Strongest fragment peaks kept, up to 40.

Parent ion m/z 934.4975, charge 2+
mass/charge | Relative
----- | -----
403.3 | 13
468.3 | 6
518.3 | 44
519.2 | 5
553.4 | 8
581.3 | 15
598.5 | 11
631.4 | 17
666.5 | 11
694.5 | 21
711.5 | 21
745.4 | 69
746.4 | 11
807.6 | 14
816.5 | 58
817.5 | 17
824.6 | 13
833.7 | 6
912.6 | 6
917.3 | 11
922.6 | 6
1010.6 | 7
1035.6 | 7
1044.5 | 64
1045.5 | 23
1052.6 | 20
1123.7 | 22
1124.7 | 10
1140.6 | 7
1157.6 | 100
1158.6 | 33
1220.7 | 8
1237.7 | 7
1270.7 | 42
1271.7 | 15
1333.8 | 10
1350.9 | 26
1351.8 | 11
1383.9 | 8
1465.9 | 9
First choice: LAGENLILDLANIDNNR (very high)
Modified residues: none; Intensity explained: 95%; Bonds covered: 9 of 16; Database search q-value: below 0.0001
Assigned peaks:
403.3: y3
468.3: b5-NH3
518.3: y4
519.2: y4 isotope
581.3: b6-NH3
598.5: b6
631.4: y5
694.5: b7-NH3
711.5: b7
745.4: y6
746.4: y6 isotope
807.6: b8-NH3
816.5: y7
817.5: y7 isotope
824.6: b8
833.7: y15-H2O 2+
912.6: y8-NH3
922.6: b9-NH3
1035.6: b10-NH3
1044.5: y9
1045.5: y9 isotope
1052.6: b10
1123.7: b11
1124.7: b11 isotope
1140.6: y10-NH3
1157.6: y10
1158.6: y10 isotope
1220.7: b12-NH3
1237.7: b12
1270.7: y11
1271.7: y11 isotope
1333.8: b13-NH3
1350.9: b13
1351.8: b13 isotope
1383.9: y12
1465.9: b14

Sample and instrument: Organisms in this study: Bathymodiolus thermophilus and Bathymodiolus azoricus. Experimental condition: material: gill tissue. Digestion protease: trypsin. The fragment scans are low resolution (about ±0.5 m/z).